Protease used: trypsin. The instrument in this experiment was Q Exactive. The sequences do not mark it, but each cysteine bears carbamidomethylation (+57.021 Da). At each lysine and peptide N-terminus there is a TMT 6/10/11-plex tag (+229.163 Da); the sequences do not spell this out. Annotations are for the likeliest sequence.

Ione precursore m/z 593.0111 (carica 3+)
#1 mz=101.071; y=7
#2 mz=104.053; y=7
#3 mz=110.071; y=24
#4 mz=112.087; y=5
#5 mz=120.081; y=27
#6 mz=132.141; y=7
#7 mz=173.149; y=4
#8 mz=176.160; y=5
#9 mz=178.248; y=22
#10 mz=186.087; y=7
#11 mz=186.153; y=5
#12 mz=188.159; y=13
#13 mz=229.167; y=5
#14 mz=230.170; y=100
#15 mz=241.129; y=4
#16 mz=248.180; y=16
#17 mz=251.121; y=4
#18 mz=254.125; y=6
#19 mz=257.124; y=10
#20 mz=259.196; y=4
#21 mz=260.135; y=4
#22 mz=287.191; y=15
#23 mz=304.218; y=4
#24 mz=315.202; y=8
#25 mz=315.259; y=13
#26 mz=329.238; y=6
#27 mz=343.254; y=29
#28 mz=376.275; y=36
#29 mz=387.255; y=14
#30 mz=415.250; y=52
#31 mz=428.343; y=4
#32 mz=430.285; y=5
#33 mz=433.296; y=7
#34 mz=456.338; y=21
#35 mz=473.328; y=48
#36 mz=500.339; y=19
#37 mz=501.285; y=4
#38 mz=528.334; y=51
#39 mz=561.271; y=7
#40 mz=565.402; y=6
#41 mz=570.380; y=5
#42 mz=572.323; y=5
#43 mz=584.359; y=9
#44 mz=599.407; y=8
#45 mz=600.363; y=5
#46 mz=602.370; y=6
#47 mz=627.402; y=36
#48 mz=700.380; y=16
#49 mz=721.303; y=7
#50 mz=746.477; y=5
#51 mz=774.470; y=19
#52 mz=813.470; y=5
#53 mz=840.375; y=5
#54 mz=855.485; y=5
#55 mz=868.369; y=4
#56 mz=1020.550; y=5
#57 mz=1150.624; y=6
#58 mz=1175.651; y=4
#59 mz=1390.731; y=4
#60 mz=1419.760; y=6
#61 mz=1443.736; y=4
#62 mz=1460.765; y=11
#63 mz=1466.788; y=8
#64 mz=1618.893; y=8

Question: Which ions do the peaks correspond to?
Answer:
| m/z | ion |
|---|---|
| 376.275 | y1 +K |
| 473.328 | y2 +P |
| 602.370 | y3 +E |
| 1150.624 | y7 |
| 287.191 | b1 +G |
| 415.250 | b2 +Q |
| 528.334 | b3 +I |
| 627.402 | b4 +V |
| 774.470 | b5 +F |
| 1175.651 | b8 +MNR |
| 584.359 | y3-H2O |
| 855.485 | y5-NH3 |
| 259.196 | a1 |
| 387.255 | a2 |
| 500.339 | a3 |
| 599.407 | a4 |
| 746.477 | a5 |
| 101.071 | Q immonium |
| 104.053 | M immonium |
| 112.087 | R-NH3 immonium |
| 120.081 | F immonium |
| 230.170 | intact tag |

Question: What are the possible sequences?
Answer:
#1 GQIVFMNREPK [secure, 99%]

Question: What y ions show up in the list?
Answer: y1, y2, y3 and y7.